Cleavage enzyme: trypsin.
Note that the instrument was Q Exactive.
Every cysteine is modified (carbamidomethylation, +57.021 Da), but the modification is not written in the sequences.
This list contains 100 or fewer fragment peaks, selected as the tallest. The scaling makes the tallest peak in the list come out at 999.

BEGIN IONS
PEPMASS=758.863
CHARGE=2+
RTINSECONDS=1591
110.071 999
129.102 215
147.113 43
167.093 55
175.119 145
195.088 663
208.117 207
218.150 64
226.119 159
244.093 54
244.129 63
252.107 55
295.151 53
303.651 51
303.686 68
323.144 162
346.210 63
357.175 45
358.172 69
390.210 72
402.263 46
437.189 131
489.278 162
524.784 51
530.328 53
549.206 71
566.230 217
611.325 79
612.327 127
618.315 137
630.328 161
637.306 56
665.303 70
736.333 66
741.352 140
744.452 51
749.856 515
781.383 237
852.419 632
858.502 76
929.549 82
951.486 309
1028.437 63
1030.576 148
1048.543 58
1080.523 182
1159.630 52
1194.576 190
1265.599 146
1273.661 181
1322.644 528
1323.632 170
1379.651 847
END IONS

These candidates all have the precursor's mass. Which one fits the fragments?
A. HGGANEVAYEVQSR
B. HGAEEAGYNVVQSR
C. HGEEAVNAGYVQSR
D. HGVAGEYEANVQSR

It is A, HGGANEVAYEVQSR. The b and y ions that match come to 20 for A, 7 for B, 7 for C and 7 for D.

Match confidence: confident, 99%
Peak labels: 175.119 y1, 390.210 y3, 489.278 y4, 618.315 y5, 781.383 y6, 852.419 y7, 951.486 y8, 1080.523 y9, 1194.576 y10, 1265.599 y11, 1322.644 y12, 1379.651 y13, 195.088 b2, 252.107 b3, 323.144 b4, 437.189 b5, 566.230 b6, 665.303 b7, 736.333 b8, 1028.437 b10, 549.206 b6-NH3, 167.093 a2, 295.151 a4, 637.306 a7, 749.856 parent-H2O²⁺, 244.093 internal NE, 357.175 internal EVQ, 110.071 imm H